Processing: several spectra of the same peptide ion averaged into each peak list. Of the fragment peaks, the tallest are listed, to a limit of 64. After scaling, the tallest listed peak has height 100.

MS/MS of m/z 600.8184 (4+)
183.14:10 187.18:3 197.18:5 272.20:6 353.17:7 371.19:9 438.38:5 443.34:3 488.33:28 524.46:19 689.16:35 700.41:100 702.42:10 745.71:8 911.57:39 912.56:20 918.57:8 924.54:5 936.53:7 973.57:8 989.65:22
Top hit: DDGTLKPLAIELSLPHPDGQQR
Match confidence: tentative, 60%
Lower-ranked matches: none
Matched peaks:
371.19 b4-H2O
488.33 y4
524.46 y9²⁺
689.16 y12²⁺
700.41 y6
745.71 y13²⁺
911.57 b9
912.56 b9 isotope

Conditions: Sample from Zea mays. The method of fragmentation was HCD. Fragment m/z values are accurate only to about 0.5.